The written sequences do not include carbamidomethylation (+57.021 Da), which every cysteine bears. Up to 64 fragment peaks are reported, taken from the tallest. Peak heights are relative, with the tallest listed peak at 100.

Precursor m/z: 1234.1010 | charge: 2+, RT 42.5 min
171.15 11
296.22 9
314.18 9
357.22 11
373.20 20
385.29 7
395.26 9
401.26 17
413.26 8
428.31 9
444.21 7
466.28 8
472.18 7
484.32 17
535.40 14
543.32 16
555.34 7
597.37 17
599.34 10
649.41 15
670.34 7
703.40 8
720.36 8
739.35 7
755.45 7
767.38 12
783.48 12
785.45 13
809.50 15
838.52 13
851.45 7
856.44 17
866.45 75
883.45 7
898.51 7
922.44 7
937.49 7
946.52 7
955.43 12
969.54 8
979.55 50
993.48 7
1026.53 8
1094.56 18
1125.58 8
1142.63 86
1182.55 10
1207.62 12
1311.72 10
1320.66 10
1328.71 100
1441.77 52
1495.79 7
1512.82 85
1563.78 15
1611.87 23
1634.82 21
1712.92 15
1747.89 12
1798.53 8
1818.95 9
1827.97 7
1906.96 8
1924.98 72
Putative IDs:
1. AVADADPDTVALWYLGCNGFAIK (confidence 99%)
Modified residues: only the fixed ones
Molecular formula: C112H167N27O34S
Calculated monoisotopic mass: 2466.1889 Da
Mass error: -0.6 ppm
Explained intensity: 68%
Bond coverage: 16 of 22
Order taken from the database: A1-V2, A3-D4, G19-K23
Fragment ions: y11 = 1328.71, y10 = 1142.63, y13 = 1512.82, y8 = 866.45, y17 = 1924.98, y12 = 1441.77, y9 = 979.55, y14 = 1611.87, b9 = 856.44, b6 = 543.32, y7 = 809.50, y6 = 649.41, y15 = 1712.92, y5 = 535.40, b9-H2O = 838.52, b10 = 955.43, b4 = 357.22, b2 = 171.15, y11-NH3 = 1311.72, y3-NH3 = 314.18, b5 = 428.31, b17 = 1818.95, b11 = 1026.53, y10-NH3 = 1125.58, y17-H2O = 1906.96, b10-H2O = 937.49, y16 = 1827.97, y13-NH3 = 1495.79, b8 = 755.45

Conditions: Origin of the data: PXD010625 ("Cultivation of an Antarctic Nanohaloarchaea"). The sample: run type: fraction series; organism: Candidatus Nanohaloarchaeum antarcticus with Halorubrum lacusprofundi (enrichment co-culture); material: cells (whole cell protein extract); extract: SDS-PAGE gel slice, in-gel trypsin digest; fraction: gel slice below 52 kDa. The digest was prepared with trypsin. MS/MS acquired on Orbitrap Fusion Lumos. Fragment m/z values are accurate only to about 0.5.